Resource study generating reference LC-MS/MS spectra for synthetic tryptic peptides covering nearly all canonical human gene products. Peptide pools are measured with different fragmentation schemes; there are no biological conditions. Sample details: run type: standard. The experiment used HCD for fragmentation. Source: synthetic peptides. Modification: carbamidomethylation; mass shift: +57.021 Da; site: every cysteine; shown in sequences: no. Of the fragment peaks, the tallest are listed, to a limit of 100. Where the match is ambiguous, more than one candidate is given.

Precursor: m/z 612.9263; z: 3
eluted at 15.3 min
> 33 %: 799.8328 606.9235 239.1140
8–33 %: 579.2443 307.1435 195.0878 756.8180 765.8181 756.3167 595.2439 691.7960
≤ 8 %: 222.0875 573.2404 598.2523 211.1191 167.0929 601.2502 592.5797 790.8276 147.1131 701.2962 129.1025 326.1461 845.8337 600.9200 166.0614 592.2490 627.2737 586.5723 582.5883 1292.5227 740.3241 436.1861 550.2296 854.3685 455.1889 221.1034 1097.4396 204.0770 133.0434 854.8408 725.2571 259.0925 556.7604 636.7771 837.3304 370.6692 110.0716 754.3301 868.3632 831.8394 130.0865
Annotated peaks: 110.0716 [immonium H], 129.1025 [y(1)-H2O], 130.0865 [y(1)-NH3], 133.0434 [immonium C(cam)], 147.1131 [y(1)], 211.1191 [a(2)], 221.1034 [b(2)-H2O], 239.1140 [b(2)], 259.0925 [internal EE], 307.1435 [y(2)], 326.1461 [b(3)], 370.6692 [b(6)(2+)], 436.1861 [y(3)], 455.1889 [b(4)], 556.7604 [b(9)(2+)], 579.2443 [y(13)(3+)], 606.9235 [parent-H2O(3+)], 627.2737 [y(9)(2+)], 636.7771 [b(10)(2+)], 691.7960 [y(10)(2+)], 701.2962 [b(11)(2+)], 725.2571 [y(5)], 756.3167 [y(11)(2+)], 756.8180 [b(12)-H2O(2+)], 765.8181 [b(12)(2+)], 790.8276 [y(12)-H2O(2+)], 799.8328 [y(12)(2+)], 845.8337 [b(13)(2+)], 868.3632 [y(13)(2+)], 1097.4396 [y(8)]
Hits:
* THSEERPFQCEECK 99%
PTMs: only the fixed ones
Calculated mass: 1835.7567 Da
Mass error: +0.2 ppm
Intensity explained: 82%
Backbone bonds with an ion: 11 of 13
Measured neutral mass: 1835.757 Da